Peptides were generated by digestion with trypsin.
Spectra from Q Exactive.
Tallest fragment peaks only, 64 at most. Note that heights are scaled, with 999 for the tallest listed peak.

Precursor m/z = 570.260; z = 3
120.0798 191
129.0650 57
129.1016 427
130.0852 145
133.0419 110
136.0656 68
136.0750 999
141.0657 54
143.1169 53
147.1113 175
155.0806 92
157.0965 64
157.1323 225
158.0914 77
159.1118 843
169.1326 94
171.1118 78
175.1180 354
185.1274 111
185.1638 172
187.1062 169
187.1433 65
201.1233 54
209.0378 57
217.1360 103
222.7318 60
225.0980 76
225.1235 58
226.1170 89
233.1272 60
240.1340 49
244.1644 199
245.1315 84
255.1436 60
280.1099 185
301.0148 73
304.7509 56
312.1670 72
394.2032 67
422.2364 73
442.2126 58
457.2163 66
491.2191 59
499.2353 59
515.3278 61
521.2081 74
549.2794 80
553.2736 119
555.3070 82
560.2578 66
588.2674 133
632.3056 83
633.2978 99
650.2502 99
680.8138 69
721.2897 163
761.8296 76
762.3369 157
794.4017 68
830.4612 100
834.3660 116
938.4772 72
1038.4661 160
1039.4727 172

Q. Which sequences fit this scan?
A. SVYPSHGFLAEEC(cam)GR 0.99

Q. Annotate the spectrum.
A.
y1	175.1180
y4	521.2081
y5	650.2502
y6	721.2897
y7	834.3660
y8^2+	491.2191
y9	1038.4661
y10^2+	588.2674
y13^2+	761.8296
b2	187.1062
y1-NH3	158.0914
a2	159.1118
int LA-CO	157.1323
int LA	185.1274
int SH	225.0980
Imm-F	120.0798
Imm-C(cam)	133.0419
Imm-Y	136.0750
y9 isotope	1039.4727

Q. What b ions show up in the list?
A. b2.

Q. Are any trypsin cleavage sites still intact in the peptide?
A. Zero missed sites.